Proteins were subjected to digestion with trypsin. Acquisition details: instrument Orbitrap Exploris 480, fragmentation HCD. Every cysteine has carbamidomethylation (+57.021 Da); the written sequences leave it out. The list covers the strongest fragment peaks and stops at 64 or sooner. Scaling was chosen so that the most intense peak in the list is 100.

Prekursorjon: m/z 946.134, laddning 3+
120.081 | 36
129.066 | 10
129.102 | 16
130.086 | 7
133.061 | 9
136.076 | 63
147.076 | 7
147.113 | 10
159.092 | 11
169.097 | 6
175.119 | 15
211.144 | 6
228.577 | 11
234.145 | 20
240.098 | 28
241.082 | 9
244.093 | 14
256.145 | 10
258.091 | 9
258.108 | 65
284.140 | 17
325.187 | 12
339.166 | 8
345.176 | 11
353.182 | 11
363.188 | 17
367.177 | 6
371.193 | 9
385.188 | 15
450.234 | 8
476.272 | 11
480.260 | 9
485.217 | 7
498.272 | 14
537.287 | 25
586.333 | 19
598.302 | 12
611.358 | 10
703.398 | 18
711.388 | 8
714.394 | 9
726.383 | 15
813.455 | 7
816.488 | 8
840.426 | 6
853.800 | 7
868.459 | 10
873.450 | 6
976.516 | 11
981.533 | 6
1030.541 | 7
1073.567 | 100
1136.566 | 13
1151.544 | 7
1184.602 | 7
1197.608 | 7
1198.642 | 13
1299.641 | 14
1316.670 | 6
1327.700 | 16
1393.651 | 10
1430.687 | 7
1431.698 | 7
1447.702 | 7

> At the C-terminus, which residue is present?
Lysine (K)

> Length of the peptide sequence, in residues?
Length: 23 residues.

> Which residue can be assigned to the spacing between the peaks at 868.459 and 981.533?
It works out to 113.074, which fits leucine or isoleucine (L/I) (residue mass 113.084).

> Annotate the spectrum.
m/z 147.113: y1
m/z 234.145: y2
m/z 363.188: y3
m/z 476.272: y4
m/z 703.398: y6
m/z 816.488: y7
m/z 976.516: y8
m/z 1073.567: y9
m/z 537.287: y9^2
m/z 1430.687: y12
m/z 258.108: b2
m/z 371.193: b3
m/z 868.459: b7
m/z 981.533: b8
m/z 129.102: y1-H2O
m/z 130.086: y1-NH3
m/z 345.176: y3-H2O
m/z 1184.602: y10-NH3
m/z 240.098: b2-H2O
m/z 241.082: b2-NH3
m/z 353.182: b3-H2O
m/z 450.234: b4-H2O
m/z 211.144: internal IP
m/z 256.145: internal PW-CO
m/z 258.091: internal PC
m/z 284.140: internal PW
m/z 367.177: internal PWT-H2O
m/z 385.188: internal PWT
m/z 485.217: internal PCIN
m/z 498.272: internal IPWT
m/z 598.302: internal PCINL
m/z 611.358: internal PWTLI
m/z 711.388: internal PCINLI
m/z 726.383: internal PWTLID
m/z 120.081: Imm-F
m/z 136.076: Imm-Y
m/z 159.092: Imm-W
m/z 1431.698: y12 M+1

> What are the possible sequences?
EQIPWTLIDFYDNQPCINLIESK (prob. 99%)